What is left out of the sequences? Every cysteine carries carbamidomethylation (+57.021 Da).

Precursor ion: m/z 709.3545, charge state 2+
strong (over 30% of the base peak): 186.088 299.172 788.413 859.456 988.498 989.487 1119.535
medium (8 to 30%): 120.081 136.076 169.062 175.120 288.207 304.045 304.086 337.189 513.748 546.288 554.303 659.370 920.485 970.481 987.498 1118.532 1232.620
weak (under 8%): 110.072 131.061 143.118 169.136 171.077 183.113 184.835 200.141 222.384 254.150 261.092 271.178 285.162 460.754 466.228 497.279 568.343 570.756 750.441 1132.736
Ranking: {"ANLMQ[+0.9840]AEIEELR": "almost certain, 99%"}
Mods: deamidation on Q5
Theoretical neutral mass: 1416.6919 Da
Precursor mass error: +1.8 ppm
Cleavages seen: 9 of 11
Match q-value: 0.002
Protein's organism: Mus musculus
Precursor neutral mass: 1416.694 Da
Order not fixed by the main ion series: A1-N2
Peaks accounted for: 169.062 (b2-NH3), 175.120 (y1), 186.088 (b2), 261.092 (int. MQ[+0.9840]), 271.178 (a3), 288.207 (y2), 299.172 (b3), 546.288 (y4), 659.370 (y5), 788.413 (y6), 859.456 (y7), 970.481 (y8-H2O), 988.498 (y8), 1119.535 (y9), 1232.620 (y10)

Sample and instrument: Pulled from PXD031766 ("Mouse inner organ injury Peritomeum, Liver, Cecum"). The sample analysed here came from Mus musculus. Sample conditions: strain: C57BL/6J; genotype: wild type; material: peritoneum; site: original labeled patch; treatment: surface matrix labeling with NHS-biotin and distant injury; time: 24 hours post injury; extract: streptavidin pulldown of biotin-labeled matrix. Digestion: trypsin. How were the spectra acquired? On Q Exactive HF, using HCD.